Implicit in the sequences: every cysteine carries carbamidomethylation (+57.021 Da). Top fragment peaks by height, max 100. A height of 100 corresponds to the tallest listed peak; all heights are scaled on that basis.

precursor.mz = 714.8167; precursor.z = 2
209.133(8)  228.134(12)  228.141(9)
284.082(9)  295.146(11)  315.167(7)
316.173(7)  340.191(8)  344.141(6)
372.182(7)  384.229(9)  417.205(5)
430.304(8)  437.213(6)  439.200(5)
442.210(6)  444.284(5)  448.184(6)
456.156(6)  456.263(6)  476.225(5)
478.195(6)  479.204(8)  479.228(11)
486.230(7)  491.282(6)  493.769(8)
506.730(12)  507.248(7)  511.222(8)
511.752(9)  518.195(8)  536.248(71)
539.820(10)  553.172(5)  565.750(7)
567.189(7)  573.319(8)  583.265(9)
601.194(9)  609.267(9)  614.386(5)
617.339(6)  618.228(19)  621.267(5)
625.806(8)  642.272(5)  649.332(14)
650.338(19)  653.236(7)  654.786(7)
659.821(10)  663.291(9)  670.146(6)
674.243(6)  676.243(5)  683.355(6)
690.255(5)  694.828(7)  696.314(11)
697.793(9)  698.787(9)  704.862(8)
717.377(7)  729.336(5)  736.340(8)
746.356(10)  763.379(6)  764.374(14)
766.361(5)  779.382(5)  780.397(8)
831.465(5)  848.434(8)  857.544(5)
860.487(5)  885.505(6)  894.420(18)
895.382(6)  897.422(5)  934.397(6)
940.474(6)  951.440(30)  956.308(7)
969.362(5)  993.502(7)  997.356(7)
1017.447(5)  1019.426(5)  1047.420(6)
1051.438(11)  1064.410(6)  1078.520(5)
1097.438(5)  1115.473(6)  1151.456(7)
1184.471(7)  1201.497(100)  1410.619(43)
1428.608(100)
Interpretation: NLSM(+15.99)GM(+15.99)NLGNMSK
Reliability: 99%
Precursor error: -1.3 ppm | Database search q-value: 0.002 | Order not fixed by the main ion series: N1-L2, M4-M6, N10-K13
Matched peaks: 479.228 [y4], 536.248 [y5], 649.332 [y6], 763.379 [y7], 1201.497 [y11], 228.134 [b2], 315.167 [b3], 746.356 [y7-NH3], 1097.438 [y10-NH3], 1184.471 [y11-NH3], 1047.420 [b10-NH3]

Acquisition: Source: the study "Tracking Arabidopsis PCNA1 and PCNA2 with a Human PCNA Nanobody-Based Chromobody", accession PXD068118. The sample under study is from Arabidopsis thaliana. The sample: material: flower buds; genotype: pPCNA1-PCNA1-TagRFP expressing; treatment: pull-down with RFP-Trap; extract: formaldehyde cross-linked RFP-Trap immunoprecipitate. Digestion: trypsin. The data come from timsTOF Pro 2.